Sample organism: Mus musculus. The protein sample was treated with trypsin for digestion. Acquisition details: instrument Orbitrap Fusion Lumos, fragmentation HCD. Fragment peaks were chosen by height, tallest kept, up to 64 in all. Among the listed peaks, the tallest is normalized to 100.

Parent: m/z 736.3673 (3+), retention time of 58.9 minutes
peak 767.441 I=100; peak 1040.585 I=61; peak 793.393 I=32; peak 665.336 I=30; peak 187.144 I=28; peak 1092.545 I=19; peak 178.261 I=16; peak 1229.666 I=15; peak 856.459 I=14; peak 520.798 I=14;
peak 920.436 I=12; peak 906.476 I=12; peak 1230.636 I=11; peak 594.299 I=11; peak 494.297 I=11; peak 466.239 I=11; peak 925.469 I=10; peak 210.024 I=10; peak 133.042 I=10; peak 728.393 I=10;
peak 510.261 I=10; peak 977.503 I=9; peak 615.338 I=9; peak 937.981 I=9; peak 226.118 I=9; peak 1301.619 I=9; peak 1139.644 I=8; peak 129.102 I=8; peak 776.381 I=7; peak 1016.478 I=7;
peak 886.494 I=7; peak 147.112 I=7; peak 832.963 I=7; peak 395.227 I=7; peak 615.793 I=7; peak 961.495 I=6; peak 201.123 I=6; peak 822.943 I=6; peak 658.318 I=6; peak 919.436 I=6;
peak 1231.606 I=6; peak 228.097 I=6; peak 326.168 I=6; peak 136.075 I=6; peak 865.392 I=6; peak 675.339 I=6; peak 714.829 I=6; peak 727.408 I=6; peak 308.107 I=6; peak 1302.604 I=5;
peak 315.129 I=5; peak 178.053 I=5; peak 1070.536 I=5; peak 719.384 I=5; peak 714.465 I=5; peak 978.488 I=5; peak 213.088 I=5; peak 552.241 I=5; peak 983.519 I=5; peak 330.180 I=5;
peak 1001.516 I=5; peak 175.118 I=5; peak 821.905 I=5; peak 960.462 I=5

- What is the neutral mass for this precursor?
  2206.080 Da, the result of (m/z minus 1.00728) times 3.

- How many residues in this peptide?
  19 amino acid residues.

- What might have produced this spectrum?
  LSRLEEQC[Carbamidomethyl]VDALQAQGFSR
Reliability: 99%

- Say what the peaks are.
  175.118: y1 +R, 466.239: y4 +GFS, 594.299: y5 +Q, 665.336: y6 +A, 793.393: y7 +Q, 906.476: y8 +L, 977.503: y9 +A, 1092.545: y10 +D, 201.123: b2 +LS, 728.393: b6, 856.459: b7 +Q, 1016.478: b8 +C[Carbamidomethyl], 615.793: b10²⁺ +VD, 1301.619: b11 +A, 133.042: immonium C(cam)